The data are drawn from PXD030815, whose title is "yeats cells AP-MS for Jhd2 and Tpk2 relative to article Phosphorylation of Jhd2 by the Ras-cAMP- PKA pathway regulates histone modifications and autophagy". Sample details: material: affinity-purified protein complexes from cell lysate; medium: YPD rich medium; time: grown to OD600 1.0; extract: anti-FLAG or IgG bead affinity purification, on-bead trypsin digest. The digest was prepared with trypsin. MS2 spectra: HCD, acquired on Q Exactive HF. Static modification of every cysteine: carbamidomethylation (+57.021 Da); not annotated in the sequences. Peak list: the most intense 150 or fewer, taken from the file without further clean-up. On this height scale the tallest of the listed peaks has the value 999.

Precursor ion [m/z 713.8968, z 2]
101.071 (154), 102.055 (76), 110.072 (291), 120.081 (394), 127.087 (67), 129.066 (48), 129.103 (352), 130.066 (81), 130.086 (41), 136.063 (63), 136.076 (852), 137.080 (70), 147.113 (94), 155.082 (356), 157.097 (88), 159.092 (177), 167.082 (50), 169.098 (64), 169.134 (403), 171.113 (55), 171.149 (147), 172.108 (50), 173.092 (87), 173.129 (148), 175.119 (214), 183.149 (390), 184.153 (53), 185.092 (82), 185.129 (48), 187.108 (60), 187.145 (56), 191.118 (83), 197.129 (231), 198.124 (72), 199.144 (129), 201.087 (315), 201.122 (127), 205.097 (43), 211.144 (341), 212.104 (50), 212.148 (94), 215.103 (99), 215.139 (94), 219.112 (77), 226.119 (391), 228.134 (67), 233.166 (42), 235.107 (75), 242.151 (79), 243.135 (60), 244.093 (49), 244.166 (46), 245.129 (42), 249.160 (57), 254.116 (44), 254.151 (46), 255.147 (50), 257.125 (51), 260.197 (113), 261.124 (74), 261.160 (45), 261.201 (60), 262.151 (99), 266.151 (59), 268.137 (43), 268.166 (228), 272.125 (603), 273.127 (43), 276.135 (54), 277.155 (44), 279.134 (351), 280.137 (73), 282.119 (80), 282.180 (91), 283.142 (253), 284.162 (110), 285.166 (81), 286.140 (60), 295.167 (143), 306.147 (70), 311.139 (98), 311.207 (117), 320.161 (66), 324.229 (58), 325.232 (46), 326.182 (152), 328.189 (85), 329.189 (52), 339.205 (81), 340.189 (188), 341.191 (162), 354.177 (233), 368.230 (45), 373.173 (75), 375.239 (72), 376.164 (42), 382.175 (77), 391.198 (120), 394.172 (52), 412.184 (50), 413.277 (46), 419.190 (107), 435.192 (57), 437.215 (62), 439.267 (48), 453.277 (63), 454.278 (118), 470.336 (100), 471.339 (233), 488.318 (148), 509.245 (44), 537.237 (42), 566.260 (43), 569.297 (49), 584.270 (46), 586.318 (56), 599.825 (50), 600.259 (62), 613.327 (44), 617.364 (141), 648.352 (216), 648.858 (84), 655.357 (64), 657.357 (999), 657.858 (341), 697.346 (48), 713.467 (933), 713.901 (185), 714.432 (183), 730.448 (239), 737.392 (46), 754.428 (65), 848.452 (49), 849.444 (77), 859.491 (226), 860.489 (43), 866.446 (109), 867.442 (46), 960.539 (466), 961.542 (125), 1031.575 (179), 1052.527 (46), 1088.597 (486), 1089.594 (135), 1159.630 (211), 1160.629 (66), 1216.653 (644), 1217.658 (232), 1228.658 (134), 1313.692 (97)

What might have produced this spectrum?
{"LPGAGATEIELISR": "99%"}

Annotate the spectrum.
m/z 102.055: E immonium
m/z 175.119: y1
m/z 183.149: a2
m/z 184.153: a2 iso1
m/z 211.144: b2
m/z 212.148: b2 iso1
m/z 226.119: internal-PGA
m/z 257.125: internal-GAGA
m/z 262.151: y2
m/z 268.166: b3
m/z 283.142: internal-PGAG
m/z 311.207: a4
m/z 339.205: b4
m/z 354.177: internal-PGAGA
m/z 375.239: y3
m/z 488.318: y4
m/z 599.825: y12-18^2
m/z 617.364: y5
m/z 648.352: y13-18^2
m/z 648.858: y13-18^2 iso1
m/z 657.357: y13^2
m/z 657.858: y13^2 iso1
m/z 697.346: b8
m/z 713.901: precursor^2
m/z 730.448: y6
m/z 859.491: y7
m/z 860.489: y7 iso1
m/z 960.539: y8
m/z 961.542: y8 iso1
m/z 1031.575: y9
m/z 1088.597: y10
m/z 1089.594: y10 iso1
m/z 1159.630: y11
m/z 1160.629: y11 iso1
m/z 1216.653: y12
m/z 1217.658: y12 iso1

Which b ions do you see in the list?
b2, b3, b4 and b8.

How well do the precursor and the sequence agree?
The theoretical value, m/z 713.8986, yields a relative error of -2.6 ppm.

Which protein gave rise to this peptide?
T-complex protein 1 subunit theta (CCT8, P47079), residues 420 to 433.

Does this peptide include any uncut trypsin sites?
Zero missed sites.